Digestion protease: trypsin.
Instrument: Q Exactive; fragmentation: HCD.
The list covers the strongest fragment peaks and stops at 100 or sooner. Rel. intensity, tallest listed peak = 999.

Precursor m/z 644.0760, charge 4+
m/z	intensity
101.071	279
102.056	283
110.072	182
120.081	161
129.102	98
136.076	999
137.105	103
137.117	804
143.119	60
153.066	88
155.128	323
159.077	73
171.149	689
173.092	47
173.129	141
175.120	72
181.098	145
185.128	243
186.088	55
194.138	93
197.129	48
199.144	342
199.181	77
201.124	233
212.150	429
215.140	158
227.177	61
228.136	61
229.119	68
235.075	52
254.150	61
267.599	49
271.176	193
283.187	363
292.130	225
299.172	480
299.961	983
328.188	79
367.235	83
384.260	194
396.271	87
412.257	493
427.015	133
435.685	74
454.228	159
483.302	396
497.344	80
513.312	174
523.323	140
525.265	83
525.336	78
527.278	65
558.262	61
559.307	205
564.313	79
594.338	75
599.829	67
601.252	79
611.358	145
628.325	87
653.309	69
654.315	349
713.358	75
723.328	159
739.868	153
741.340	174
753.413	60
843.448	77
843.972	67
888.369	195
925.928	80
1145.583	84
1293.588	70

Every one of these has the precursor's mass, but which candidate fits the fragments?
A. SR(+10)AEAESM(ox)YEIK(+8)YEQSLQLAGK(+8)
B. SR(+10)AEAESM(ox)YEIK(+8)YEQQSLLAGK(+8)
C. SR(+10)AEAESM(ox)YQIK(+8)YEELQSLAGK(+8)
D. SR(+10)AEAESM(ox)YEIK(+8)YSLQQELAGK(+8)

Best fit: C
The number of matched b and y ions is 12 for A, 12 for B, 14 for C and 12 for D.

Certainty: very strong
Peaks accounted for: {"155.128": "y1", "212.150": "y2", "283.187": "y3", "396.271": "y4", "483.302": "y5", "611.358": "y6", "1145.583": "y10", "843.448": "y14^2", "254.150": "b2", "454.228": "b4", "525.265": "b5", "654.315": "b6", "741.340": "b7", "888.369": "b8", "137.117": "y1-H2O", "194.138": "y2-H2O", "594.338": "y6-NH3", "753.413": "y13-NH3^2", "723.328": "b7-H2O", "435.685": "b8-H2O^2", "558.262": "internal-K(+8)YEE", "101.071": "imm(Q)", "102.056": "imm(E)", "136.076": "imm(Y)"}